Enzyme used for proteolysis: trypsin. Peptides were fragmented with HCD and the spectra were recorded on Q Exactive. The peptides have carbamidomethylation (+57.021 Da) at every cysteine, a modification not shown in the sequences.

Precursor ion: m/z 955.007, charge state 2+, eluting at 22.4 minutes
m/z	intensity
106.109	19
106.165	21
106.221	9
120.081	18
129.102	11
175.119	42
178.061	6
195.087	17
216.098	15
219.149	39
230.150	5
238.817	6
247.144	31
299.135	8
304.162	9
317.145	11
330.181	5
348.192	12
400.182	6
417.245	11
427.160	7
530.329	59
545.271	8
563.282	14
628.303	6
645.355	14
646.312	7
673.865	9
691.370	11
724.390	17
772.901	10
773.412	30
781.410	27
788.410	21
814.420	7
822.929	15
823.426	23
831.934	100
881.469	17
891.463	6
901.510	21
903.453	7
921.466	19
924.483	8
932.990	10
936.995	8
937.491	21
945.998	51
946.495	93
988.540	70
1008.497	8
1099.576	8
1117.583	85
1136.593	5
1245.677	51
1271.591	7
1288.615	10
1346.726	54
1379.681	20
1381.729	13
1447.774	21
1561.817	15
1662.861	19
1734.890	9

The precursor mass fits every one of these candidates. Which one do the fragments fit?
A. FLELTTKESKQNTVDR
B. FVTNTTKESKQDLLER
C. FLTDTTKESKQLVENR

Best fit: B

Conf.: 99%
Fragment matches: immonium F 120.081, y1 175.119, internal-TN 216.098, a2 219.149, internal-TK 230.150, b2 247.144, internal-TNT-H2O 299.135, y2 304.162, internal-TNT 317.145, b3-H2O 330.181, b3 348.192, y3 417.245, y4 530.329, b5-H2O 545.271, b5 563.282, y5 645.355, b6-H2O 646.312, y11^2 673.865, y12^2 724.390, y13-NH3^2 772.901, y6 773.412, y13^2 781.410, y14-H2O^2 822.929, y14-NH3^2 823.426, y14^2 831.934, y15^2 881.469, y7 901.510, b8-H2O 903.453, b8 921.466, prec-H2O^2 945.998, prec-NH3^2 946.495, y8 988.540, b9 1008.497, y9-H2O 1099.576, y9 1117.583, b10 1136.593, y10 1245.677, y11 1346.726, b12 1379.681, y12 1447.774, y13 1561.817, y14 1662.861, b15 1734.890